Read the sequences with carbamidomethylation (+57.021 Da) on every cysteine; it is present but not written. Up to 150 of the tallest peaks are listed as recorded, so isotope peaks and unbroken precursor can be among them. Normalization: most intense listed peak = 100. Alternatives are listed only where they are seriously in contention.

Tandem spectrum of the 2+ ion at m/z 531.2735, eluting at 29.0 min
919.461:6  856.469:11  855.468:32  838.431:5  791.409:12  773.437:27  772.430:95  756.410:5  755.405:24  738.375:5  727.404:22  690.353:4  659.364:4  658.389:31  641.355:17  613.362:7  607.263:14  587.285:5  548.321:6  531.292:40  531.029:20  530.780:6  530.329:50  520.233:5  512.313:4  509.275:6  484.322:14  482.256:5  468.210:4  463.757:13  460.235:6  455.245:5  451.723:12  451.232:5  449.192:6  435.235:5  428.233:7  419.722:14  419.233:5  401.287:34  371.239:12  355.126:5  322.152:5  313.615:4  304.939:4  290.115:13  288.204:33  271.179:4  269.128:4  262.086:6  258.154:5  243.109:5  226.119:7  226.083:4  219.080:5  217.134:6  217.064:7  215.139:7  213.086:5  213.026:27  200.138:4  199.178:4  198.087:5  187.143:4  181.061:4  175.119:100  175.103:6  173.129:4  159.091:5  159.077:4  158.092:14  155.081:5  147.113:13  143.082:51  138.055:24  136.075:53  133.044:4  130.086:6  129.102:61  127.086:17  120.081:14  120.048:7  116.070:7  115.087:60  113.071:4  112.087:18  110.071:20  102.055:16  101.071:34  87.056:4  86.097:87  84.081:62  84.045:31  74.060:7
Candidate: AAM[Oxidation]NQELLR, 99%
Modifications: oxidation on M3 | Precursor error: -1.0 ppm | Matched intensity: 52% | Cleavages seen: 6 of 8 | Precursor neutral mass: 1060.532 Da | Residues whose order the peaks leave open: Q5-E6
Identified fragments:
175.119,y1
288.204,y2
401.287,y3
658.389,y5
772.430,y6
919.461,y7
460.235,y7++
143.082,b2
290.115,b3
158.092,y1-NH3
271.179,y2-NH3
512.313,y4-H2O
641.355,y5-NH3
755.405,y6-NH3
855.468,y7-CH4SO
451.232,y7-H2O++
451.723,y7-NH3++
226.119,b3-CH4SO
115.087,a2
219.080,internal AM[Oxidation]
243.109,internal NQ
262.086,internal M[Oxidation]N
84.045,immonium E-H2O
86.097,immonium L/I
87.056,immonium N
101.071,immonium Q
102.055,immonium E
112.087,immonium R-NH3
756.410,y6-NH3 13C
773.437,y6 13C
856.469,y7-CH4SO 13C

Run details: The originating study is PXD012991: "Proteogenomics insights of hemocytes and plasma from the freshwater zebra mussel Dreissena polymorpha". Sample source (organism): Dreissena polymorpha. Cleavage enzyme: trypsin. What were the spectra measured on? Q Exactive.